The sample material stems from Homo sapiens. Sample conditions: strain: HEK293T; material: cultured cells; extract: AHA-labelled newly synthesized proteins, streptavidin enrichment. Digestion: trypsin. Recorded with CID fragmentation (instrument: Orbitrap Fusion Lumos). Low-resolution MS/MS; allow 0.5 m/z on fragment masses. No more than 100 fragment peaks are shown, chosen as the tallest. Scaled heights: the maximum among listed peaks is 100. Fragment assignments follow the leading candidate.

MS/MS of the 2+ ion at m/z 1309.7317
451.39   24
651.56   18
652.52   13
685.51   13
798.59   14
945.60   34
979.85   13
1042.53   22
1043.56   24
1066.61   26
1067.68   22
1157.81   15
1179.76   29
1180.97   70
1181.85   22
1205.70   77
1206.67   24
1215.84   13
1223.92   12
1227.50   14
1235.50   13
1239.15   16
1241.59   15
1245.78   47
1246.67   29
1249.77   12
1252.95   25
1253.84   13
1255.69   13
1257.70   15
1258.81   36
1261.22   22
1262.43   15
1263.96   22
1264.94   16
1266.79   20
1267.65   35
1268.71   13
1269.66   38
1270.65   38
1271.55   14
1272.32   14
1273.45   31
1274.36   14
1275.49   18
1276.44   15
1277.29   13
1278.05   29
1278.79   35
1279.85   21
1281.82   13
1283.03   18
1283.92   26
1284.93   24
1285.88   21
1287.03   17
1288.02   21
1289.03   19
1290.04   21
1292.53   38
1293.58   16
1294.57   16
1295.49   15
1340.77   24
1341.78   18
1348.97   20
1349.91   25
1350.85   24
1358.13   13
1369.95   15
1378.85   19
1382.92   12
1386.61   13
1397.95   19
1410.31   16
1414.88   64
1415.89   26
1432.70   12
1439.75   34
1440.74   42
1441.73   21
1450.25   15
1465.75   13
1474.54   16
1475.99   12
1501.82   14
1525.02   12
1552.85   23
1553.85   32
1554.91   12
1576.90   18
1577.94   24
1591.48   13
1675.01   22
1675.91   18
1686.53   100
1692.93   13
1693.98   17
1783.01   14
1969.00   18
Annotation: 451.39 = y1, 651.56 = y3, 1042.53 = b7, 1066.61 = y8, 1179.76 = y9, 1241.59 = a9, 1269.66 = b9, 1270.65 = b9 13C, 1278.79 = y10, 1279.85 = y10 13C, 1340.77 = b10, 1341.78 = b10 13C, 1349.91 = y11, 1350.85 = y11 13C, 1439.75 = b11, 1552.85 = b12, 1576.90 = y13, 1692.93 = b14-H2O, 1693.98 = b14-NH3
Hits:
  [TMTpro]-TLSFSSDNIAVLSAAADSIK[TMTpro] - strong, 90%
Calculated mass: 2617.4460 Da | Precursor error: +1.1 ppm | Explained intensity: 21% | Source protein: WD repeat-containing protein 3 (WDR3, Q9UNX4) | Residues the ladder does not order: T1-D7, N8-I9, S13-D17, S18-I19